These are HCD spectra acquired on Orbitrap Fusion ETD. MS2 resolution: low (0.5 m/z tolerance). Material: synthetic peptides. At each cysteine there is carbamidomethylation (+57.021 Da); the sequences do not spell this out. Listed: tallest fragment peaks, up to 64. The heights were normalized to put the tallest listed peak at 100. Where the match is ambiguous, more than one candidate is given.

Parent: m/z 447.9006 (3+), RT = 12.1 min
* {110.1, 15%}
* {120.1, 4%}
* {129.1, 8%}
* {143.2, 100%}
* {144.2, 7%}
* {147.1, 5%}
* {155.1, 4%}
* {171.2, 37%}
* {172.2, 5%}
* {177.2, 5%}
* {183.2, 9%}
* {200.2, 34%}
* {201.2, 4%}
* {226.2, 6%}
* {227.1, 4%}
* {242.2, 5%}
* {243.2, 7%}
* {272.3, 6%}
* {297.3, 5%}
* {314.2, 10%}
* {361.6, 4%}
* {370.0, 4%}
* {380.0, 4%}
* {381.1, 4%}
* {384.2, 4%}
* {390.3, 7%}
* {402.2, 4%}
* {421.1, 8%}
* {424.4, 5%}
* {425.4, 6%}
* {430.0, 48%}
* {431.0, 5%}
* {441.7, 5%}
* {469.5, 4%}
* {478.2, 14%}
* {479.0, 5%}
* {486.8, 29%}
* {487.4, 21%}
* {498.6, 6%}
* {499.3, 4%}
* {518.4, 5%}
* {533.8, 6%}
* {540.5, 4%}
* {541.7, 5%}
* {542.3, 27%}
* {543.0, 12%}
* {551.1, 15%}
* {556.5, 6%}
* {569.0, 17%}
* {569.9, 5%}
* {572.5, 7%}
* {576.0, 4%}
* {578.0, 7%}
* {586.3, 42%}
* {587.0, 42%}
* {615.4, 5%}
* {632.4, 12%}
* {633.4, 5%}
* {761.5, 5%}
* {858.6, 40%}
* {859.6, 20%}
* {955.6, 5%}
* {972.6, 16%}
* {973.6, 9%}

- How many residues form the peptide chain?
  A total of 12 residues.

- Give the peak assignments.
  y1 +K at 147.1; y3 +SR at 390.3; y4 +Q at 518.4; y5 +N at 632.4; y6 +E at 761.5; y7 +P at 858.6; y7^2 at 430.0; y8 +N at 972.6; y8^2 at 486.8; y9^2 +Q at 551.1; y10^2 +A at 586.3; b2 +GL at 171.2; b3 +A at 242.2; y1-18 at 129.1; y5-17 at 615.4; a2 at 143.2; y8-18^2 or y8-17^2 at 478.2; y5 13C at 633.4; y7 13C at 859.6; y8 13C at 973.6

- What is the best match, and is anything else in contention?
  GLAQNPENQSRK, probability 99%